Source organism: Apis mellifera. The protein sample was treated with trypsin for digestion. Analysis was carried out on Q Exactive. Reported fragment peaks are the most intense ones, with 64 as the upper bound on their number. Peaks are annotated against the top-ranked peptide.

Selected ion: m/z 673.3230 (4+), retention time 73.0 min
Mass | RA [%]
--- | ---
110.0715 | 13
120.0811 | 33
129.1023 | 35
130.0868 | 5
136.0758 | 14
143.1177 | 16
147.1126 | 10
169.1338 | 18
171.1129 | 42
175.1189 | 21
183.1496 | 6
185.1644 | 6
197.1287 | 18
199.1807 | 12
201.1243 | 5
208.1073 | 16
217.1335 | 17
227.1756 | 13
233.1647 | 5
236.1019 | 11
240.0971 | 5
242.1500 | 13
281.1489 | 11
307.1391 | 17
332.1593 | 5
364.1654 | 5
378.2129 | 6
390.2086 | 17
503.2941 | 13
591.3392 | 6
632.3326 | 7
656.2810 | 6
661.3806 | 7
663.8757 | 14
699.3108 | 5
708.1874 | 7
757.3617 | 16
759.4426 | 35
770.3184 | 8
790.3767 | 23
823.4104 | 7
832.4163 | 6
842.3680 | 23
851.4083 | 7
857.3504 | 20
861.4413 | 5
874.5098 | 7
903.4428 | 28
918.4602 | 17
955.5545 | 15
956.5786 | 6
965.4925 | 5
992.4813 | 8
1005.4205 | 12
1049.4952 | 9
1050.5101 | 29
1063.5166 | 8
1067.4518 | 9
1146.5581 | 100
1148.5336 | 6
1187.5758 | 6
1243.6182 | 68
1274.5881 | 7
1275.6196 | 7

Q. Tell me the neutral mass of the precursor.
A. Evaluating 4 × (m/z − 1.00728) gives 2689.263 Da.

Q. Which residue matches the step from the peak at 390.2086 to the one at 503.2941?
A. Spacing 113.0855 -> leucine or isoleucine (L/I), residue mass 113.0841.

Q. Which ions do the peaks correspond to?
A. y1 (175.1189), y3 (390.2086), y4 (503.2941), y5 (632.3326), y7 (832.4163), y8 (903.4428), y9 (1050.5101), y10 (1187.5758), y11 (1274.5881), b2 (171.1129), b3 (242.1500), b8 (757.3617), a2 (143.1177), immonium H (110.0715), immonium F (120.0811)

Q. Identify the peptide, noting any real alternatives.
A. VAAVC(+57.02)QAGASMLQESHFAAEEISQR, probability 99%

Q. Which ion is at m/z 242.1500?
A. m/z 242.1500 is labelled b3, which refers to the first 3 residues (VAA), charge 1+.

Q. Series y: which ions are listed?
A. y1, y3, y4, y5, y7, y8, y9, y10 and y11.